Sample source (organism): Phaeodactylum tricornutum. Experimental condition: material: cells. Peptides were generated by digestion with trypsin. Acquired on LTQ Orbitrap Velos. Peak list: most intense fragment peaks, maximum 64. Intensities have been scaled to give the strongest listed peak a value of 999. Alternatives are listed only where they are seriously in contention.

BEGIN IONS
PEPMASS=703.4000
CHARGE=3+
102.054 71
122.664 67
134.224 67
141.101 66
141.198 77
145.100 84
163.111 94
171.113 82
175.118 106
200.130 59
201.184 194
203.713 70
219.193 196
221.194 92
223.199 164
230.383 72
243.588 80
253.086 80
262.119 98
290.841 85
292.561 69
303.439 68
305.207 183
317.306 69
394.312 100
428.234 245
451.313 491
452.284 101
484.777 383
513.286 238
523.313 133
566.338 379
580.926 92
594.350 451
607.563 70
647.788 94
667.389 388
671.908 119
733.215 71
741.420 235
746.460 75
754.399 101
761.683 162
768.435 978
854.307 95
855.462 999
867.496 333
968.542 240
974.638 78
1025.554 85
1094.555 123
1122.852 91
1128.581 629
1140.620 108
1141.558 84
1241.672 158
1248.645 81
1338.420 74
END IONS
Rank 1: [+304.2054]-FAAFNIGCLVTTDK[+304.2054]
Certainty: 99%
Not ruled out: none close
Formula: C82[13C]14H154N22[15N]2O26S
Calculated monoisotopic mass: 2107.1597 Da
From protein: Uncharacterized protein (PTTT1_LOCUS24177, A0A8J9TMJ5)
Location: 59-72
Species: Phaeodactylum tricornutum
Interpreted peaks:
ion	m/z
internal IG	171.113
internal FN	262.119
y1	451.313
b1	452.284
b2	523.313
y2	566.338
b3	594.350
y3	667.389
b4	741.420
y4	768.435
b5	855.462
y5	867.496
b6	968.542
b7	1025.554
b8	1128.581
y8	1140.620
b9	1241.672